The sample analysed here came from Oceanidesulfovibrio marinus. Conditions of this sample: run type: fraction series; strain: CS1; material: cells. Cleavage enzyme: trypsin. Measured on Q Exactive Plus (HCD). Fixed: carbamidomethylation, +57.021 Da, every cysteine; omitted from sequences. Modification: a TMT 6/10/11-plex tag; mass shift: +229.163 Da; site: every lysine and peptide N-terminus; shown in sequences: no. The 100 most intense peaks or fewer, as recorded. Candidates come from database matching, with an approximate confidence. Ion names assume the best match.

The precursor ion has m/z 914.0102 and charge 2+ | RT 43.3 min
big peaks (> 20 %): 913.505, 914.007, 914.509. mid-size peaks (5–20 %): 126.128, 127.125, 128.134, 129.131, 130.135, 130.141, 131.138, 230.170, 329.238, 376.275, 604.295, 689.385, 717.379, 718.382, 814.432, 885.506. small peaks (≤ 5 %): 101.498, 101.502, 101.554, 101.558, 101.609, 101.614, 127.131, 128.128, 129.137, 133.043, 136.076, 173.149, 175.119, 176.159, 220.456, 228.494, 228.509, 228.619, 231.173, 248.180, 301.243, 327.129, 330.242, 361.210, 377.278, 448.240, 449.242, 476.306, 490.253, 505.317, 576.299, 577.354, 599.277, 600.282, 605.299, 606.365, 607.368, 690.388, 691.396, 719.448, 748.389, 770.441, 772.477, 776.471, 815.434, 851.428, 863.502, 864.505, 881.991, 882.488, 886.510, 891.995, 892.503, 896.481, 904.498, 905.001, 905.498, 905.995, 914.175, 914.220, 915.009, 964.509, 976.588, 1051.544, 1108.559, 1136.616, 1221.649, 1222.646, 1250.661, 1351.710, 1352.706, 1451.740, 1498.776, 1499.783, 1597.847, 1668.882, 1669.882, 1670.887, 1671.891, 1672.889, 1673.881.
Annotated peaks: 914.01 [precursor++] | 914.51 [precursor++ M+1] | 230.17 [cleaved tag] | 130.14 [reporter] | 126.13 [reporter] | 329.24 [b(1)] | 127.13 [reporter] | 128.13 [reporter] | 376.28 [y(1)] | 131.14 [reporter] | 130.14 [reporter] | 129.13 [reporter] | 905.50 [precursor-NH3++] | 301.24 [a(1)] | 606.37 [y(3)] | 1498.78 [y(11)] | 905.00 [precursor-H2O++] | 476.31 [b(2)] | 863.50 [y(6)] | 906.00 [precursor-NH3++ M+1] | 776.47 [y(5)] | 1499.78 [y(11) M+1] | 577.35 [b(3)] | 851.43 [b(5)] | 1351.71 [y(10)] | 505.32 [y(2)] | 1221.65 [b(9)] | 691.40 [b(4)] | 964.51 [b(6)] | 1451.74 [b(11)] | 976.59 [y(7)] | 1051.54 [b(7)] | 1136.62 [y(8)] | 1250.66 [y(9)] | 377.28 [y(1) M+1] | 133.04 [imm(C(cam))] | 127.13 [reporter] | 915.01 [precursor++ M+2] | 231.17 [cleaved tag M+1] | 330.24 [b(1) M+1] | 128.13 [reporter] | 1108.56 [b(8)] | 129.14 [reporter] | 1352.71 [y(10) M+1] | 864.51 [y(6) M+1] | 1222.65 [b(9) M+1] | 607.37 [y(3) M+1] | 719.45 [y(4)]
Best candidate: VFTNCLSGITEK
Certainty: 99%
Not ruled out: n/a
Modifications: only the fixed ones | Formula: C75[13C]8H137N17[15N]2O24S | Calculated monoisotopic mass: 1826.0014 Da | Mass error: +2.5 ppm | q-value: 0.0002